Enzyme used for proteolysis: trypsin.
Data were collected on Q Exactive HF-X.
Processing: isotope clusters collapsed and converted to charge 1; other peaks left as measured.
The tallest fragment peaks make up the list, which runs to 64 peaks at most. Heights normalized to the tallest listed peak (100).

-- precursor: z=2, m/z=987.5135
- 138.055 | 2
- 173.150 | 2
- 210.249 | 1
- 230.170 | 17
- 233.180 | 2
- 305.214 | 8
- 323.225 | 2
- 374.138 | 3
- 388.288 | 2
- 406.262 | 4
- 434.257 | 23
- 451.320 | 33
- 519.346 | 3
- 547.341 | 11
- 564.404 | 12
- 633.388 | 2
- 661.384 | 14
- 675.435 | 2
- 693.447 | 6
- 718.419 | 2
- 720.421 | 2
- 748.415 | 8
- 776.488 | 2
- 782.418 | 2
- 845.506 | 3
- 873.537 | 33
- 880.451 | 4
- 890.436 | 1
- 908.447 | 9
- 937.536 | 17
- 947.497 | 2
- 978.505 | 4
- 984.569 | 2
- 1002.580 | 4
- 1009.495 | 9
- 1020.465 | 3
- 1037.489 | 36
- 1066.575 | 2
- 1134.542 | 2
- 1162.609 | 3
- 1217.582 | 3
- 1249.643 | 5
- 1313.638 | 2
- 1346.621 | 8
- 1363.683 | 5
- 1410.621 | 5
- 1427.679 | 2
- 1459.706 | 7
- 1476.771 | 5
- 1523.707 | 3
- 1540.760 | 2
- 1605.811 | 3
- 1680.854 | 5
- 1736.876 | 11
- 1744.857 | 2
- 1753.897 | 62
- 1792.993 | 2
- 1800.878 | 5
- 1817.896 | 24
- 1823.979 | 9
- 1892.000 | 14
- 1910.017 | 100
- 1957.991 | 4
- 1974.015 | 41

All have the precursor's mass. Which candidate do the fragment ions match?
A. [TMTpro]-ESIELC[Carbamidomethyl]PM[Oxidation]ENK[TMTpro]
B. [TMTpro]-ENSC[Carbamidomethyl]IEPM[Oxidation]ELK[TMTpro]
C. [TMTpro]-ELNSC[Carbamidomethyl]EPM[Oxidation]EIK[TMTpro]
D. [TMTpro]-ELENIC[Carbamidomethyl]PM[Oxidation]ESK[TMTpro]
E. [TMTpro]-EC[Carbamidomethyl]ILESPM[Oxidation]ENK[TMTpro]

It's C: [TMTpro]-ELNSC[Carbamidomethyl]EPM[Oxidation]EIK[TMTpro].

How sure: 99%
What each peak is: 305.214 is whole tag | 374.138 is int. EPM[Oxidation] | 406.262 is a1 | 434.257 is b1 | 451.320 is y1 | 519.346 is a2 | 547.341 is b2 | 564.404 is y2 | 633.388 is a3 | 661.384 is b3 | 675.435 is y3-H2O | 693.447 is y3 | 720.421 is a4 | 748.415 is b4 | 776.488 is y4-CH4SO | 873.537 is y5-CH4SO | 880.451 is a5 | 890.436 is b5-H2O | 908.447 is b5 | 937.536 is y5 | 978.505 is parent-H2O^2+ | 1002.580 is y6-CH4SO | 1009.495 is a6 | 1020.465 is b6-NH3 | 1037.489 is b6 | 1066.575 is y6 | 1134.542 is b7 | 1162.609 is y7-CH4SO | 1217.582 is b8-CH4SO | 1249.643 is y8-CH4SO | 1313.638 is y8 | 1346.621 is b9-CH4SO | 1363.683 is y9-CH4SO | 1410.621 is b9 | 1427.679 is y9 | 1459.706 is b10-CH4SO | 1476.771 is y10-CH4SO | 1523.707 is b10 | 1540.760 is y10 | 1974.015 is parent